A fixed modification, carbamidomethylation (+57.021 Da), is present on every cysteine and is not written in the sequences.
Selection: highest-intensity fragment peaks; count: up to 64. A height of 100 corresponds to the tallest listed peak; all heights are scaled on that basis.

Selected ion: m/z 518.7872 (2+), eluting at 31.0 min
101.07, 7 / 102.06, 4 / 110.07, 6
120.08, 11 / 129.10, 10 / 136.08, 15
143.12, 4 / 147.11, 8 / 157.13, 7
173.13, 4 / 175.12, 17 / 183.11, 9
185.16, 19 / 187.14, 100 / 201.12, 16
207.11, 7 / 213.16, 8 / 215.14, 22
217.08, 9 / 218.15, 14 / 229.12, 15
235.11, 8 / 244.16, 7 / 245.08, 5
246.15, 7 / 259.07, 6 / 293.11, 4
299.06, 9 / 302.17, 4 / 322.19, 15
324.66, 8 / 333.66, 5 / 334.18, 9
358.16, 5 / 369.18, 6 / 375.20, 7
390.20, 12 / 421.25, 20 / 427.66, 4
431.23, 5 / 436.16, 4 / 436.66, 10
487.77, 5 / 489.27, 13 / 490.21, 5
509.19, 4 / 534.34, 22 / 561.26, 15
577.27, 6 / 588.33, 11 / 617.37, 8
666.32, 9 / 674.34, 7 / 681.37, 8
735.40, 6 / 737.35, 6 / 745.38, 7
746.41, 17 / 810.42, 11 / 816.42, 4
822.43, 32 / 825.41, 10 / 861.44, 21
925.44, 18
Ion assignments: 147.11 [y1 +K]; 218.15 [y2 +A]; 390.20 [y4 +GD]; 489.27 [y5 +V]; 588.33 [y6 +V]; 735.40 [y7 +F]; 822.43 [y8 +S]; 215.14 [b2 +TL]; 302.17 [b3 +S]; 129.10 [y1-H2O]; 201.12 [y2-NH3]; 431.23 [b4-H2O]; 187.14 [a2]; 334.18 [int(SFV)]; 120.08 [immonium F]
Ranked matches:
1. TLSFVVGDAK (confidence 0.99)
Elemental formula: C47H77N11O15
Matched intensity: 38%
Backbone bonds with an ion: 7 of 9
Species: Arabidopsis thaliana
Precursor neutral mass: 1035.560 Da
Peptide ends: one end was not made by the enzyme

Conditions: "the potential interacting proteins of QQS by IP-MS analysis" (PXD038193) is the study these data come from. The sample analysed here came from Arabidopsis thaliana. Experimental condition: material: anthers; time: flower stage 12-15; genotype: wild type; extract: anti-FLAG immunoprecipitation. The protease used was trypsin. Spectra were recorded on LTQ using HCD fragmentation.